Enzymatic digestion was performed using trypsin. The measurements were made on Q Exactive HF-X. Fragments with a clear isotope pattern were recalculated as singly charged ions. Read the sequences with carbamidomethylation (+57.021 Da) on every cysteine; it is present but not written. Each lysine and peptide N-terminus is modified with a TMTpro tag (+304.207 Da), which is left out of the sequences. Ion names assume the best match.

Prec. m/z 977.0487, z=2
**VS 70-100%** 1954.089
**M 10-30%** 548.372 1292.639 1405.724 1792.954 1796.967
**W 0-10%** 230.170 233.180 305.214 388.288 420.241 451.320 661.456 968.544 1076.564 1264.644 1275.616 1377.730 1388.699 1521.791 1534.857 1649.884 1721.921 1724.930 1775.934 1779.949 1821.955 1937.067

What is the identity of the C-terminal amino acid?
Lysine, i.e. K.

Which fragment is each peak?
451.320 -> y1 +K, 548.372 -> y2 +P, 661.456 -> y3 +I, 420.241 -> b1 +D, 1076.564 -> b8, 1292.639 -> b10 +SE, 1405.724 -> b11 +I, 1275.616 -> b10-NH3, 1388.699 -> b11-NH3, 1264.644 -> a10, 1377.730 -> a11, 968.544 -> precursor-NH3++, 305.214 -> whole tag

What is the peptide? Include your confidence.
* DREGGSVASEIPK (confident, 99%)